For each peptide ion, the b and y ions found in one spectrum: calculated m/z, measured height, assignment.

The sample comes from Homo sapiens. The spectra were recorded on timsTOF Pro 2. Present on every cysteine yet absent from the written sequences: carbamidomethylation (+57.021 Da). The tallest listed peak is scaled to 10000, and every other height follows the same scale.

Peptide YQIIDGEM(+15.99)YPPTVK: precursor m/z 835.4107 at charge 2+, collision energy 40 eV
292.129, 10000 = b2 / 405.213, 4583 = b3 / 444.282, 1746 = y4 / 518.297, 2837 = b4 / 541.334, 7783 = y5 /
633.324, 3892 = b5 / 690.346, 3308 = b6 / 704.398, 3564 = y6 / 819.388, 5166 = b7 / 966.424, 582 = b8 /
980.476, 3528 = y8 / 1037.497, 1818 = y9 / 1129.487, 3855 = b9 / 1152.524, 2944 = y10 / 1226.540, 6582 = b10 /
1265.608, 2837 = y11 / 1378.692, 2617 = y12 / 1424.640, 4436 = b12

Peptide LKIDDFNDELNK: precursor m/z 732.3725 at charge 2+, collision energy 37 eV
261.156, 7593 = y2 / 355.270, 9634 = b3 / 470.297, 8467 = b4 / 503.282, 6860 = y4 / 732.352, 7446 = y6 /
732.393, 8833 = b6 / 879.421, 10000 = y7 / 961.463, 6353 = b8 / 994.448, 8320 = y8 / 1090.505, 6426 = b9 /
1109.475, 4600 = y9 / 1203.589, 6567 = b10 / 1222.559, 8760 = y10

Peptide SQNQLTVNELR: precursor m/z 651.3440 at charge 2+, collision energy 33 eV
531.289, 5288 = y4 / 571.283, 5869 = b5 / 630.357, 10000 = y5 / 731.405, 7437 = y6 / 844.489, 7354 = y7 /
1086.590, 4380 = y9

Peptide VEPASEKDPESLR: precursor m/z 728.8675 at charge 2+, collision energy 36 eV
375.235, 6265 = y3 / 601.330, 7412 = y5 / 716.357, 4482 = y6 / 844.452, 10000 = y7 / 856.405, 7183 = b8 /
1228.617, 5400 = y11

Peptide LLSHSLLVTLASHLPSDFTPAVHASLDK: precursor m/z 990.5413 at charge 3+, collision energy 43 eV
462.256, 8696 = y4 / 533.293, 5737 = y5 / 538.298, 6626 = b5 / 651.382, 3669 = b6 / 686.901, 9824 = b13^2 /
742.873, 6982 = y14^2 / 743.443, 10000 = b14^2 / 764.466, 4082 = b7 / 863.535, 1775 = b8 / 892.999, 2485 = b17^2 /
937.510, 4438 = y9 / 1148.704, 2307 = b11 / 1185.626, 5737 = y11 / 1216.663, 4971 = y23^2 / 1372.224, 3137 = y26^2 /
1484.738, 3196 = y14

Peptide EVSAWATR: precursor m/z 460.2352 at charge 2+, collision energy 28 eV
316.150, 10000 = b3 / 347.204, 10000 = y3 / 533.283, 9263 = y4 / 604.320, 6543 = y5 / 691.352, 8823 = y6 /
790.421, 4485 = y7

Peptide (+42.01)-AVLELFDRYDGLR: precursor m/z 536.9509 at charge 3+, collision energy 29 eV
390.212, 2512 = y6^2 / 577.801, 10000 = y9^2 / 632.814, 8081 = b10^2 / 642.323, 5938 = y10^2 / 698.865, 8174 = y11^2 /
748.399, 1096 = y12^2 / 779.416, 8037 = y6 / 1154.595, 3059 = y9 / 1283.638, 1096 = y10

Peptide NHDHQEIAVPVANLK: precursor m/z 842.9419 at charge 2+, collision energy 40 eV
260.197, 2094 = y2 / 374.240, 5815 = y3 / 445.277, 10000 = y4 / 504.195, 7134 = b4 / 641.398, 8218 = y6 /
811.504, 6123 = y8 / 874.380, 9067 = b7 / 945.417, 7754 = b8 / 1044.486, 3567 = b9

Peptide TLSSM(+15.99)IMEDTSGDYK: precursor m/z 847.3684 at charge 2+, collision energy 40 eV
482.225, 6816 = y4 / 670.304, 6104 = y6 / 785.331, 4092 = y7 / 914.374, 5132 = y8 / 1045.414, 4741 = y9 /
1158.498, 10000 = y10 / 1305.534, 7661 = y11 / 1479.598, 4351 = y13

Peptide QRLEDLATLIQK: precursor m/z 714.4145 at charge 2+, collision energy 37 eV
642.321, 8760 = b5 / 755.405, 5205 = b6 / 786.508, 7769 = y7 / 826.442, 10000 = b7 / 927.489, 6362 = b8 /
1040.573, 6694 = b9 / 1143.662, 6694 = y10 / 1153.658, 6694 = b10 / 1281.716, 7935 = b11

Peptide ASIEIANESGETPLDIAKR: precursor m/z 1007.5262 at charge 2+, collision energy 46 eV
602.362, 833 = y5 / 812.499, 8428 = y7 / 915.442, 8521 = b9 / 972.463, 6294 = b10 / 1186.643, 10000 = y11 /
1315.685, 5464 = y12